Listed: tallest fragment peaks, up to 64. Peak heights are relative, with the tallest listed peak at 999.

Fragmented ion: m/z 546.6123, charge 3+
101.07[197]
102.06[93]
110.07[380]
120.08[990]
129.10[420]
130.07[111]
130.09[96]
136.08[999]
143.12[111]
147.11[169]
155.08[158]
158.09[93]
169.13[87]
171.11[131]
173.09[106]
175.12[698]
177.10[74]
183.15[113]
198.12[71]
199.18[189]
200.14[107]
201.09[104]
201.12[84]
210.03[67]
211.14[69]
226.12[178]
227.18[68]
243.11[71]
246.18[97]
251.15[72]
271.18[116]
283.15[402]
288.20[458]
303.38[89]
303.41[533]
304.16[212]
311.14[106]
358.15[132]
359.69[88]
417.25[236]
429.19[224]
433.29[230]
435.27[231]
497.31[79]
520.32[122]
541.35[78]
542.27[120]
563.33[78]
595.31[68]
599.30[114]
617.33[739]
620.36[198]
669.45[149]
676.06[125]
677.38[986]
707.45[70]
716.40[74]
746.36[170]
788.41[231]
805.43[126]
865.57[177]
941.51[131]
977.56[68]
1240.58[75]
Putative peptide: GYHAIGFSQGGQFLR - 0.99
Elemental formula: C75H108N22O20; Calculated monoisotopic mass: 1636.8110 Da; Explained intensity: 52%; Cleavages seen: 12 of 14; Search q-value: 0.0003; Measured neutral mass: 1636.815 Da; Residues whose order the peaks leave open: G1-H3
What each peak is:
101.07  imm Q
110.07  imm H
120.08  imm F
136.08  imm Y
143.12  internal IG-CO
158.09  y1-NH3
171.11  internal IG
175.12  y1
243.11  internal QGG
271.18  y2-NH3
288.20  y2
358.15  b3
429.19  b4
435.27  y3
542.27  b5
563.33  y4
599.30  b6
620.36  y5
677.38  y6
746.36  b7
788.41  y7-NH3
805.43  y7

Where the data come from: The sample comes from Drosophila melanogaster. The sample was digested using trypsin. Precursors were fragmented using HCD.